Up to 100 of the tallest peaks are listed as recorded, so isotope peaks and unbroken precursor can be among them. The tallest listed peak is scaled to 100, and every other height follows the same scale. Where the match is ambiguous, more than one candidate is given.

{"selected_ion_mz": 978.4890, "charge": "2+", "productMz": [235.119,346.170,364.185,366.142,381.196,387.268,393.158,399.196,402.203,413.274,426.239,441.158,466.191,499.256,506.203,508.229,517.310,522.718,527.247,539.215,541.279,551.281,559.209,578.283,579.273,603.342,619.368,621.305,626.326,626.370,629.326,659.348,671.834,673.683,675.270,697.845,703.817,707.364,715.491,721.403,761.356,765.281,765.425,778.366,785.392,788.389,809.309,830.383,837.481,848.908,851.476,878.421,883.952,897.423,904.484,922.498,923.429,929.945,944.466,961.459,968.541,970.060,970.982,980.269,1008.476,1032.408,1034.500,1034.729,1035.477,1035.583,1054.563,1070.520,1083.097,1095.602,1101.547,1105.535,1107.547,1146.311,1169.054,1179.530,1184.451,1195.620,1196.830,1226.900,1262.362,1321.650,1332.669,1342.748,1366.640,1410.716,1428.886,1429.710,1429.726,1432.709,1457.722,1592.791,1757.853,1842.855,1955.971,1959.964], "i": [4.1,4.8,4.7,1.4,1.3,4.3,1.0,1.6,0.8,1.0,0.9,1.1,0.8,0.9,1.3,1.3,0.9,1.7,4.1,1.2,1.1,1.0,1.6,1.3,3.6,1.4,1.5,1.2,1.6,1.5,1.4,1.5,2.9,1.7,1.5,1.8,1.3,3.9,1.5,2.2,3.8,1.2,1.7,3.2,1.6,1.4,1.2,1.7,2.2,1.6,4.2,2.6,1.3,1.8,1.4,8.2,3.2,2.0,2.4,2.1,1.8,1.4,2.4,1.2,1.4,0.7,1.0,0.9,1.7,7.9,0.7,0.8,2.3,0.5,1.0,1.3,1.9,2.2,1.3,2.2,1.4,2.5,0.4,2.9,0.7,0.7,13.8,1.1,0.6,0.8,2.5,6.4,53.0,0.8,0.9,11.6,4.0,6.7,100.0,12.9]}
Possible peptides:
#1 LSYYPHC(cam)LASFTELVR - 99%
Chemical formula: C90H134N22O25S; Precursor error: +1.2 ppm; Share of listed intensity explained: 63%; Cleavages seen: 10 of 15; Protein: Glycine N-methyltransferase (Gnmt, Q9QXF8); Organism: Mus musculus; Observed mass: 1954.963 Da
Fragment matches:
346.170	b3-H2O+
364.185	b3+
387.268	y3+
499.256	a4+
508.229	int(PHC(cam)L)
527.247	b4+
579.273	int(PHC(cam)LA)
761.356	b6+
788.389	y13-NH3++
851.476	y7+
878.421	y14++
904.484	y8-H2O+
922.498	y8+
1035.583	y9+
1105.535	b9+
1195.620	y10+
1332.669	y11+
1429.726	y12+
1592.791	y13+
1842.855	y15+
1955.971	prec+

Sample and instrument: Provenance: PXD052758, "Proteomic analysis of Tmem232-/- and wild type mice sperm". The sample under study is from Mus musculus. Proteins were subjected to digestion with trypsin. Note that the instrument was timsTOF Pro. Fragment m/z values are singly charged equivalents where a charge could be assigned, and as recorded otherwise.